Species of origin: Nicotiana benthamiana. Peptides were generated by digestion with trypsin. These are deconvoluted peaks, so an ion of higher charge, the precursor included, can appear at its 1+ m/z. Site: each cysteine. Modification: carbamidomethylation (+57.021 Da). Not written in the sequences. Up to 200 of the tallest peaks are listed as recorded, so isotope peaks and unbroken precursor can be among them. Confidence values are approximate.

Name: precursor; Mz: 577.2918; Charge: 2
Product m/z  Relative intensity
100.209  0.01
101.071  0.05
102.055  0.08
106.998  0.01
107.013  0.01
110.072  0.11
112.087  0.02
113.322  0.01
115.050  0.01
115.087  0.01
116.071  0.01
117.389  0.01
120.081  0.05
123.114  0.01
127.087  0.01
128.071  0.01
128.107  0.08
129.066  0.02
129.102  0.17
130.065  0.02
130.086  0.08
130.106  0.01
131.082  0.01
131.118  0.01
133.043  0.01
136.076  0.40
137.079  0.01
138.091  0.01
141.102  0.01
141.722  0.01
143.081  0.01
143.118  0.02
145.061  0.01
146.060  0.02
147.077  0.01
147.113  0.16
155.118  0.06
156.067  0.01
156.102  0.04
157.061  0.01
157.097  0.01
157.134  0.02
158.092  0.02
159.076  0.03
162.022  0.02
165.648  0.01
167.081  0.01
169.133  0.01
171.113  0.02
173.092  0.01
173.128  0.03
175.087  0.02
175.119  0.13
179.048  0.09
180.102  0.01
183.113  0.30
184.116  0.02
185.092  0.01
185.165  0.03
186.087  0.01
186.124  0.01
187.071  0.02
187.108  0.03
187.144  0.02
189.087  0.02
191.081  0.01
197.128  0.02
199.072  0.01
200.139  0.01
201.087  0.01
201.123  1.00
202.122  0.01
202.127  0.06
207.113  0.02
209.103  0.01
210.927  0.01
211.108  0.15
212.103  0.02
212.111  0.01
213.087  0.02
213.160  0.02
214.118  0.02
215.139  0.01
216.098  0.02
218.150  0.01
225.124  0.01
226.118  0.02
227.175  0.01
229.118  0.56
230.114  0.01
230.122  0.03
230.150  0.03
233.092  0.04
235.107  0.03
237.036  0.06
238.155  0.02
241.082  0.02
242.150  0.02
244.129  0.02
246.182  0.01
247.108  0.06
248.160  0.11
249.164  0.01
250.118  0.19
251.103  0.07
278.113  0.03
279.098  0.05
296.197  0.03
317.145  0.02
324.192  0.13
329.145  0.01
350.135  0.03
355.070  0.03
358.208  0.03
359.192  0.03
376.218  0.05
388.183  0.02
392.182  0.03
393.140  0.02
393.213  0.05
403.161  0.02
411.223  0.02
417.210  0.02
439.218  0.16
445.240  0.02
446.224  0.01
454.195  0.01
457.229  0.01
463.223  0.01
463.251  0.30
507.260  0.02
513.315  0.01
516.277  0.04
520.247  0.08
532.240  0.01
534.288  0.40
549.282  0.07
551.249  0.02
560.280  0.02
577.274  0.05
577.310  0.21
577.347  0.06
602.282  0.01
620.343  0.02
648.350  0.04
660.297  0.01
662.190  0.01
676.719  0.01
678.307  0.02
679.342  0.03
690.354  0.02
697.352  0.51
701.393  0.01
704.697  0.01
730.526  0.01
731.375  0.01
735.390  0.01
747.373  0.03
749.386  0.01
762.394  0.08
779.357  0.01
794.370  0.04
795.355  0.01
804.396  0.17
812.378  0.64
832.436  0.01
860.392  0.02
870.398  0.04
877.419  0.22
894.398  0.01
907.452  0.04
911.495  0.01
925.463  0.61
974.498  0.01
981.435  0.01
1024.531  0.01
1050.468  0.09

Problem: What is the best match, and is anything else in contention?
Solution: EVLDYASQTK (confident)

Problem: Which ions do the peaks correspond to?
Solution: {"201.123": "a2", "812.378": "y7", "925.463": "y8", "229.118": "b2", "697.352": "y6", "534.288": "y5", "136.076": "immonium Y", "463.251": "y4", "129.102": "y1-H2O", "147.113": "y1", "439.218": "b4-H2O", "211.108": "b2-H2O", "324.192": "b3-H2O", "248.160": "y2", "102.055": "a1", "130.086": "y1-NH3", "251.103": "internal DY-CO", "202.127": "a2 isotope", "101.071": "immonium Q", "376.218": "y3", "279.098": "internal DY", "794.370": "y7-H2O", "516.277": "y5-H2O", "907.452": "y8-H2O", "358.208": "y3-H2O", "230.150": "y2-H2O", "230.122": "b2 isotope", "159.076": "internal AS", "392.182": "internal LDY", "350.135": "internal DYA", "679.342": "y6-H2O", "185.165": "internal VL-CO", "235.107": "internal YA", "359.192": "y3-NH3", "317.145": "internal SQT", "207.113": "internal YA-CO", "445.240": "y4-H2O", "216.098": "internal SQ", "388.183": "internal ASQT", "212.103": "internal QT-H2O", "213.160": "internal VL", "457.229": "b4", "249.164": "y2 isotope", "130.106": "y1-H2O isotope", "602.282": "b5-H2O", "137.079": "immonium Y isotope", "131.082": "internal AS-CO", "212.111": "b2-H2O isotope", "1024.531": "y9", "446.224": "y4-NH3", "795.355": "y7-NH3", "230.114": "internal QT"}

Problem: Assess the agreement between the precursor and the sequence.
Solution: The calculated value is m/z 577.2904, and the resulting error is +2.4 ppm.

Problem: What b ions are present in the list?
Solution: b2 and b4.